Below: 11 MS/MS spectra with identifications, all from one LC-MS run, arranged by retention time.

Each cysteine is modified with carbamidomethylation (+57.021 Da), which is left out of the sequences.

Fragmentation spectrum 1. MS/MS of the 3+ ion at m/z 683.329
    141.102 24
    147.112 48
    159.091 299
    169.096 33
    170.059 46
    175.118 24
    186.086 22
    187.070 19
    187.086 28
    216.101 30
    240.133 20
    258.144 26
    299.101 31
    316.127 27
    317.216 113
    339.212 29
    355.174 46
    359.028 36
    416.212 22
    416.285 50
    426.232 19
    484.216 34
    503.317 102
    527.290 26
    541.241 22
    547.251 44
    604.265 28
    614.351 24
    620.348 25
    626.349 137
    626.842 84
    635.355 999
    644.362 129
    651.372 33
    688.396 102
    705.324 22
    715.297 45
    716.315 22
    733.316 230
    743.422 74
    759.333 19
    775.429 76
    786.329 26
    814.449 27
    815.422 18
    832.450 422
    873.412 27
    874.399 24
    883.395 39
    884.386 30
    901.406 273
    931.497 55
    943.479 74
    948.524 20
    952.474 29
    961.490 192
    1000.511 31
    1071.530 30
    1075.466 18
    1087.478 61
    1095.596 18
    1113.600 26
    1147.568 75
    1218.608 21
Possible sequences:
1. KESAMGEPAWEGSGQSVGLK [secure, 99%]
Calculated mass: 2046.9681 Da | Measured neutral mass: 2046.965 Da
Fragment assignments:
ion	m/z
y1+ +K	147.112
y3+ +GL	317.216
y4+ +V	416.285
y5+ +S	503.317
y7+ +GQ	688.396
y8+ +S	775.429
y9+ +G	832.450
y10+ +E	961.490
y11+ +W	1147.568
y12+ +A	1218.608
b2+ +KE	258.144
b4+ +SA	416.212
b5+ +M	547.251
b7+ +GE	733.316
b9+ +PA	901.406
b10+ +W	1087.478
y6-NH3+	614.351
y9-NH3+	815.422
y10-H2O+	943.479
b2-H2O+	240.133
b7-H2O+	715.297
b9-H2O+	883.395
b9-NH3+	884.386
a7+	705.324
a9+	873.412
internal-PA-CO	141.102
internal-PA	169.096
internal-GQ	186.086
internal-GE	187.070
internal-WE	316.127
internal-PAW	355.174
internal-EPAW	484.216
internal-PAWEG	541.241
imm. W	159.091

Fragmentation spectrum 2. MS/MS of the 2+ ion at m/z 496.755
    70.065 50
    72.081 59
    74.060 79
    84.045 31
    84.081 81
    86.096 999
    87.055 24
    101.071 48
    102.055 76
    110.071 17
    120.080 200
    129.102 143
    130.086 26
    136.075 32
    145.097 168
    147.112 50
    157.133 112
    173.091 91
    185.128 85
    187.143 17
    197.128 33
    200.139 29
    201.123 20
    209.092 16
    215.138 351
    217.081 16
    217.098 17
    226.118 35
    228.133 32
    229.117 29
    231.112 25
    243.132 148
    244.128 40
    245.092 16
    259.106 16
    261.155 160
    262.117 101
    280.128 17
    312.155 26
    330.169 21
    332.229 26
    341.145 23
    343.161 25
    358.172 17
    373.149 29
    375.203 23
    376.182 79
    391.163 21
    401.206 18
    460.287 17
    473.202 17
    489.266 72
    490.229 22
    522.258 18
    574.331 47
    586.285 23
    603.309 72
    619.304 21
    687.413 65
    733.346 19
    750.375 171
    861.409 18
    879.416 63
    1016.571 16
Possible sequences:
1. LEFNLDNK [secure, 99%]
Calculated mass: 991.4975 Da | Measured neutral mass: 991.495 Da
Fragment assignments:
ion	m/z
y1+ +K	147.112
y2+ +N	261.155
y3+ +D	376.182
y4+ +L	489.266
y5+ +N	603.309
y6+ +F	750.375
y7+ +E	879.416
b2+ +LE	243.132
y1-H2O+	129.102
y1-NH3+	130.086
y2-NH3+	244.128
y3-H2O+	358.172
y5-NH3+	586.285
y6-NH3+	733.346
y7-H2O+	861.409
a2+	215.138
internal-NL-CO	200.139
internal-LD-CO	201.123
internal-NL	228.133
internal-LD	229.117
internal-FN	262.117
internal-NLD	343.161
internal-EFN-H2O	373.149
internal-FNL	375.203
internal-EFN	391.163
internal-FNLD	490.229
imm. E-H2O	84.045
imm. K-NH3	84.081
imm. L/I	86.096
imm. N	87.055
imm. E	102.055
imm. F	120.080

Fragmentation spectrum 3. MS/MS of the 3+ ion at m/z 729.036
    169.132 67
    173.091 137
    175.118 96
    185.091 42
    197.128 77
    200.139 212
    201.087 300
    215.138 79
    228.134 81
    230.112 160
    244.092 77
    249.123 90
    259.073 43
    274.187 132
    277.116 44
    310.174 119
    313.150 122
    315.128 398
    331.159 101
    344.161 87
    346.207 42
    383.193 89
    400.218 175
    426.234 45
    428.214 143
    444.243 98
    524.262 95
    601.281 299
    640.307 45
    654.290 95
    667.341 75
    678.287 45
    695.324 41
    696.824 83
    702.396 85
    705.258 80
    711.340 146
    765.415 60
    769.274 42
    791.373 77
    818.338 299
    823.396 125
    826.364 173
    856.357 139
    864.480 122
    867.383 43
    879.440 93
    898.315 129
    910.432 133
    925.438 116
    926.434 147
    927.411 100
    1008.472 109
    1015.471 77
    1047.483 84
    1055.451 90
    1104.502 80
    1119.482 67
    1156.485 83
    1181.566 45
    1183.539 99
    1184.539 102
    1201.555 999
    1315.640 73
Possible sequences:
1. AENILTTQIPGHSQFSDAQK [secure, 99%]
Calculated mass: 2184.0811 Da | Measured neutral mass: 2184.086 Da
Fragment assignments:
ion	m/z
y3+ +AQK	346.207
y7+	823.396
y8+ +S	910.432
y9+ +H	1047.483
y10+ +G	1104.502
y11+ +P	1201.555
y11++	601.281
y16++	879.440
b2+ +AE	201.087
b3+ +N	315.128
b4+ +I	428.214
y11-H2O+	1183.539
y11-NH3+	1184.539
a2+	173.091
a4+	400.218
internal-LT-H2O	197.128
internal-NI-CO	200.139
internal-LT	215.138
internal-NI	228.134
internal-TQ	230.112
internal-EN	244.092
internal-TTQ-H2O	313.150
internal-TTQ	331.159
internal-LTTQ	444.243

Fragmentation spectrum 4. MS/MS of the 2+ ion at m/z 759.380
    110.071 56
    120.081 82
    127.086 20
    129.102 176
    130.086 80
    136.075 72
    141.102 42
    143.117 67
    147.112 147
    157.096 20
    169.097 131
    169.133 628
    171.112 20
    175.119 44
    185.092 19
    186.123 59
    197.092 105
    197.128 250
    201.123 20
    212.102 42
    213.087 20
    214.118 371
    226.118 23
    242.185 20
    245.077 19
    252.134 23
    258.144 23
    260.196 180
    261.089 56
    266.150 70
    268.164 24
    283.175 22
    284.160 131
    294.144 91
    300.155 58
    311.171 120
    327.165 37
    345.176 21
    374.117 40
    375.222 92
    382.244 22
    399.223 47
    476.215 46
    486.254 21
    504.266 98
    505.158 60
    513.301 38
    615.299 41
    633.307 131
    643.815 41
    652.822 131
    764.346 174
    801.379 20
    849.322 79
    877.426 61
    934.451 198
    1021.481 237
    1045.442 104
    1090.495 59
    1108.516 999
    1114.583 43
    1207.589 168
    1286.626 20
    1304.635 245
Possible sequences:
1. VNPVSSGLMEEDLK [secure, 99%]
Calculated mass: 1516.7443 Da | Measured neutral mass: 1516.745 Da
Fragment assignments:
ion	m/z
y1+ +K	147.112
y2+ +L	260.196
y3+ +D	375.222
y4+ +E	504.266
y5+ +E	633.307
y6+ +M	764.346
y7+ +L	877.426
y8+ +G	934.451
y9+ +S	1021.481
y10+ +S	1108.516
y11+ +V	1207.589
y12+ +P	1304.635
y12++	652.822
b2+ +VN	214.118
b3+ +P	311.171
y1-H2O+	129.102
y1-NH3+	130.086
y2-H2O+	242.185
y4-H2O+	486.254
y5-H2O+	615.299
y12-H2O+	1286.626
y12-H2O++	643.815
b2-NH3+	197.092
b3-NH3+	294.144
a2+	186.123
a3+	283.175
internal-GL-CO	143.117
internal-PV-CO	169.133
internal-GL	171.112
internal-PV	197.128
internal-NP	212.102
internal-ED	245.077
internal-SGL	258.144
internal-ME	261.089
internal-PVS-H2O	266.150
internal-PVS	284.160
internal-SSGL	345.176
internal-EED	374.117
internal-MEED	505.158

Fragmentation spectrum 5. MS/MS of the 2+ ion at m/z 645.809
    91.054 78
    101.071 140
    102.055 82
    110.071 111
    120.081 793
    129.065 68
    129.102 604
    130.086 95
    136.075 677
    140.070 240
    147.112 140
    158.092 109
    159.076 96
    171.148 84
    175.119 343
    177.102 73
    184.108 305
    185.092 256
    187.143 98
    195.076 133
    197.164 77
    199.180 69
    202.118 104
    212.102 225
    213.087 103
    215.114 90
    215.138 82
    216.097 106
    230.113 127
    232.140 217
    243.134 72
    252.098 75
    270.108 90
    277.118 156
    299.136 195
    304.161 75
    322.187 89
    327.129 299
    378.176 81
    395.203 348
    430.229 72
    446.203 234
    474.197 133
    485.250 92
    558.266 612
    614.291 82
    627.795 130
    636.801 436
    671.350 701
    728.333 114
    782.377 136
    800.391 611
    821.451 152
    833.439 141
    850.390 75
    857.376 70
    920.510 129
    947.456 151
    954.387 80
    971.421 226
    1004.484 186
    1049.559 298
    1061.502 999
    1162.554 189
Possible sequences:
1. QTGGFELYYGR [secure, 99%]
Calculated mass: 1289.6041 Da | Measured neutral mass: 1289.603 Da
Fragment assignments:
ion	m/z
y1+ +R	175.119
y2+ +G	232.140
y3+ +Y	395.203
y4+ +Y	558.266
y5+ +L	671.350
y6+ +E	800.391
y7+ +F	947.456
y8+ +G	1004.484
y9+ +G	1061.502
y10+ +T	1162.554
b2+ +QT	230.113
y1-NH3+	158.092
y2-NH3+	215.114
y3-NH3+	378.176
y6-H2O+	782.377
b2-H2O+	212.102
b2-NH3+	213.087
b3-NH3+	270.108
b4-NH3+	327.129
b5-NH3+	474.197
a1+	101.071
a2+	202.118
p-H2O++	636.801
internal-TG	159.076
internal-EL-CO	215.138
internal-TGG	216.097
internal-EL	243.134
internal-FE	277.118
imm. E	102.055
imm. F	120.081
imm. Y	136.075

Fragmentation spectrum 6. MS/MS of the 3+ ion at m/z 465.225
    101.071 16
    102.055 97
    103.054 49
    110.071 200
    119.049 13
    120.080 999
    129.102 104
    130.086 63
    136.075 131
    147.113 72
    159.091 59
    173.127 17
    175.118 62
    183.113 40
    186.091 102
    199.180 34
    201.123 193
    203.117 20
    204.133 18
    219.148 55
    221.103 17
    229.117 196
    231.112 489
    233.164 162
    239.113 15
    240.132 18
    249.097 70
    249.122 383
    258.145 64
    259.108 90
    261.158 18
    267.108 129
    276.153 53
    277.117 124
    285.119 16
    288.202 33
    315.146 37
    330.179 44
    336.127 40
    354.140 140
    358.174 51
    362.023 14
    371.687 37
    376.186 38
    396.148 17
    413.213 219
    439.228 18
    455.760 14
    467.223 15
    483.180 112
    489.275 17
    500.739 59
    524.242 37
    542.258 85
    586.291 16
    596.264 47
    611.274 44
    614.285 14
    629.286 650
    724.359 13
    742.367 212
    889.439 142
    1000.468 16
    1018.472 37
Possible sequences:
1. EFVEFISEHEK [secure, 99%]
Calculated mass: 1392.6561 Da | Measured neutral mass: 1392.653 Da
Fragment assignments:
ion	m/z
y1+ +K	147.113
y2+ +E	276.153
y3+ +H	413.213
y4+ +E	542.258
y5+ +S	629.286
y5++	315.146
y6+ +I	742.367
y6++	371.687
y7+ +F	889.439
y8+ +E	1018.472
b2+ +EF	277.117
b3+ +V	376.186
y1-H2O+	129.102
y1-NH3+	130.086
y2-H2O+	258.145
y4-H2O+	524.242
y5-H2O+	611.274
y6-H2O+	724.359
y8-H2O+	1000.468
y8-H2O++	500.739
b2-H2O+	259.108
b3-H2O+	358.174
a1+	102.055
a2+	249.122
internal-IS-CO	173.127
internal-IS-H2O	183.113
internal-IS	201.123
internal-VE	229.117
internal-FI-CO	233.164
internal-EH-CO	239.113
internal-EH-H2O	249.097
internal-FI	261.158
internal-EH	267.108
internal-SEH-H2O	336.127
internal-SEH	354.140
internal-EHE	396.148
internal-ISEH	467.223
internal-SEHE	483.180
imm. H	110.071
imm. F	120.080

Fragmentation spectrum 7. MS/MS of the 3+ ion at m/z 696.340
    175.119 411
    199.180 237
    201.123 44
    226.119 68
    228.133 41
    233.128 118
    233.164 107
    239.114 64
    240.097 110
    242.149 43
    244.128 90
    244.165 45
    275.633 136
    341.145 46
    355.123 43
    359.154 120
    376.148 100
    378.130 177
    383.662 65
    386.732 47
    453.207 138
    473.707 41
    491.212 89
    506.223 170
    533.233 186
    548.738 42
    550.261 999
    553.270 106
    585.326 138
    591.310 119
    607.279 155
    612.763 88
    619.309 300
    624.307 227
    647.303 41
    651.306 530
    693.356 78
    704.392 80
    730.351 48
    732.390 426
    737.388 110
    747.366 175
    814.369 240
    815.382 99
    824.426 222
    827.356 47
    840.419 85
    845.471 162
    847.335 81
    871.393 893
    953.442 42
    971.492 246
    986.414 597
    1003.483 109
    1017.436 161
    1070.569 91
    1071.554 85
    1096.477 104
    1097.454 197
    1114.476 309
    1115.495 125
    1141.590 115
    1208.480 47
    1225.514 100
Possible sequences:
1. GREDM(ox)NQVAVFSLATNYR [secure, 99%]
Calculated mass: 2085.9902 Da | Measured neutral mass: 2085.998 Da
Fragment assignments:
ion	m/z
y1+ +R	175.119
y4+ +TNY	553.270
y5+ +A	624.307
y6+ +L	737.388
y7+ +S	824.426
y8+ +F	971.492
y9+ +V	1070.569
y10+ +A	1141.590
b7+	847.335
b8++ +V	473.707
b9+ +A	1017.436
y5-NH3+	607.279
b9-CH4SO+	953.442

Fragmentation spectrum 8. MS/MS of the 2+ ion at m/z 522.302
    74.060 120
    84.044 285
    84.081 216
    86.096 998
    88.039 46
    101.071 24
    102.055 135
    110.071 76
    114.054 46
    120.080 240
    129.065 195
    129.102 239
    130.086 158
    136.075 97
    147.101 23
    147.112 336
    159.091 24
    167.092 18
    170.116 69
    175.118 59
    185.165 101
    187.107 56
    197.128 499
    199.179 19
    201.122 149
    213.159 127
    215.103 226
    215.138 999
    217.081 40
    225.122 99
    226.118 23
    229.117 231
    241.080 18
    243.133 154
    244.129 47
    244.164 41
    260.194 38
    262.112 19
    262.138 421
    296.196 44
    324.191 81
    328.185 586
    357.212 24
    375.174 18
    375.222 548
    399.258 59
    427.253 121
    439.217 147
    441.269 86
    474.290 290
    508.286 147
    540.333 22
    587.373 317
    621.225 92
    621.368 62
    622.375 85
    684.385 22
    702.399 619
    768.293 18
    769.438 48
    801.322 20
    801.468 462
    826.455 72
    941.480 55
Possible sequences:
1. EIVDLVLDK [secure, 99%]
Calculated mass: 1042.5910 Da | Measured neutral mass: 1042.589 Da
Fragment assignments:
ion	m/z
y1+ +K	147.112
y2+ +D	262.138
y3+ +L	375.222
y4+ +V	474.290
y5+ +L	587.373
y6+ +D	702.399
y7+ +V	801.468
b2+ +EI	243.133
y1-H2O+	129.102
y1-NH3+	130.086
y2-H2O+	244.129
y3-H2O+	357.212
y6-H2O+	684.385
b2-H2O+	225.122
b3-H2O+	324.191
b4-H2O+	439.217
a1+	102.055
a2+	215.138
internal-IV-CO	185.165
internal-VD-CO	187.107
internal-DL-CO	201.122
internal-IV	213.159
internal-VD	215.103
internal-DL	229.117
internal-IVD	328.185
internal-VDLV	427.253
internal-IVDL	441.269
imm. E-H2O	84.044
imm. K-NH3	84.081
imm. L/I	86.096
imm. D	88.039

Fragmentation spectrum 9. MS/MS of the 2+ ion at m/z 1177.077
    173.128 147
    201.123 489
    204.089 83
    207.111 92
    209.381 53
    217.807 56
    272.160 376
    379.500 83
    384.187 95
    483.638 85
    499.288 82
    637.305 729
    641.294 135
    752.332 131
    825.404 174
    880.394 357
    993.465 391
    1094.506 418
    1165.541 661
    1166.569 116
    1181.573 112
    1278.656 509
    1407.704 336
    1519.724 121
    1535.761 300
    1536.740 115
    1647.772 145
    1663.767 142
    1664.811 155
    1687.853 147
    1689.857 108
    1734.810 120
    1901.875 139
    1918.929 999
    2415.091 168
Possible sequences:
1. TVAYPSAQQELATLQDYANNR [secure, 99%]
Calculated mass: 2352.1346 Da | Measured neutral mass: 2352.139 Da
Fragment assignments:
ion	m/z
y5+	637.305
y6+ +D	752.332
y7+ +Q	880.394
y8+ +L	993.465
y9+ +T	1094.506
y10+ +A	1165.541
y11+ +L	1278.656
y12+ +E	1407.704
y13+ +Q	1535.761
y15+ +AQ	1734.810
y17+ +PS	1918.929
b2+ +TV	201.123
b3+ +A	272.160
y17-NH3+	1901.875
a2+	173.128
internal-PSAQ	384.187

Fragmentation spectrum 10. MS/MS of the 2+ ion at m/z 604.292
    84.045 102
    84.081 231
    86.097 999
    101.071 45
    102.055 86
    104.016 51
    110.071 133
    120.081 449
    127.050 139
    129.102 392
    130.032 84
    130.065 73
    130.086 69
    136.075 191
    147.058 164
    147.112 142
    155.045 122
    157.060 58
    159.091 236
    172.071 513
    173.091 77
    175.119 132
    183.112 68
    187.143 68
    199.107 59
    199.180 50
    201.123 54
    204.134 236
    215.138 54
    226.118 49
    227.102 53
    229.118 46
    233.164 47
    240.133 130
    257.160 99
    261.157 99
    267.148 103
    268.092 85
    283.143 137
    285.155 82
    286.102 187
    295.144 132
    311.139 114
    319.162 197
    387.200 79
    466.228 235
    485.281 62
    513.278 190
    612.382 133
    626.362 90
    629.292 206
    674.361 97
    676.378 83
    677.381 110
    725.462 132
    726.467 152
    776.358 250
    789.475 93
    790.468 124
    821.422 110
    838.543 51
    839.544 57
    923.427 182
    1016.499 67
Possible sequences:
1. GNIFFYFDGK [secure, 99%]
Calculated mass: 1206.5710 Da | Measured neutral mass: 1206.569 Da
Fragment assignments:
ion	m/z
y1+ +K	147.112
y2+ +G	204.134
y3+ +D	319.162
y4+ +F	466.228
y5+ +Y	629.292
y6+ +F	776.358
y7+ +F	923.427
b2+ +GN	172.071
b3+ +I	285.155
y1-H2O+	129.102
y1-NH3+	130.086
b2-NH3+	155.045
b3-H2O+	267.148
a3+	257.160
internal-IF-CO	233.164
internal-IF	261.157
internal-FY-CO	283.143
internal-FF	295.144
internal-FY	311.139
imm. K-NH3	84.081
imm. L/I	86.097
imm. F	120.081
imm. Y	136.075

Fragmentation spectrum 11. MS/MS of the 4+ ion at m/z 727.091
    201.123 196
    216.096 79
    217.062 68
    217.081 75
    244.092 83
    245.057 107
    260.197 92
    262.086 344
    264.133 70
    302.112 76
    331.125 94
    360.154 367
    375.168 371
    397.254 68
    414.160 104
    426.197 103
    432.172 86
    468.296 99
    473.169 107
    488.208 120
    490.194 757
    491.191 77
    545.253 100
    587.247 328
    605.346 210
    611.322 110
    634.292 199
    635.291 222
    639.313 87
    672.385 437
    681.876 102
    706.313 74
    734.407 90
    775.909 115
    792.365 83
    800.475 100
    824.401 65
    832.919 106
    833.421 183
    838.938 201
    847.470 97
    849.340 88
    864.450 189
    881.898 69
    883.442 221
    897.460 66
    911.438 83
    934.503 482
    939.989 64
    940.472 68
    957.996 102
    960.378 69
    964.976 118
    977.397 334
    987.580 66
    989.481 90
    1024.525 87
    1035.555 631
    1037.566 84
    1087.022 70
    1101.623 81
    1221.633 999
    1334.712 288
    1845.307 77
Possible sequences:
1. M(ox)NLDPFDQYTDSQIWTSLEHAHLK [secure, 99%]
Calculated mass: 2904.3389 Da | Measured neutral mass: 2904.335 Da
Fragment assignments:
ion	m/z
y2+ +LK	260.197
y3+ +H	397.254
y4+ +A	468.296
y5+ +H	605.346
y7+ +LE	847.470
y8+ +S	934.503
y9+ +T	1035.555
y10+ +W	1221.633
y10++	611.322
y11+ +I	1334.712
y14++ +DSQ	832.919
y15++ +T	883.442
y16++ +Y	964.976
b2+ +M(ox)N	262.086
b3+ +L	375.168
b4+ +D	490.194
b5+ +P	587.247
b7+ +FD	849.340
b8+ +Q	977.397
y14-NH3++	824.401
b2-NH3+	245.057
b4-CH4SO+	426.197
b4-NH3+	473.169
b8-NH3+	960.378
internal-SL	201.123
internal-SQ	216.096
internal-TD	217.081
internal-DQ	244.092
internal-DSQ	331.125
internal-DPF	360.154
internal-TDSQ	432.172
internal-PFDQ	488.208
y14++ 13C	833.421

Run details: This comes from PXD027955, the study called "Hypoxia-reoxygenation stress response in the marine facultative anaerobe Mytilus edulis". The analysed material came from Mytilus edulis. Recorded for this sample: material: digestive gland mitochondria; extract: phosphoprotein enrichment; treatment: hypoxia-reoxygenation (10 min anoxia, 15 min reoxygenation). The peptides result from digestion with trypsin. For these measurements the instrument was Q Exactive.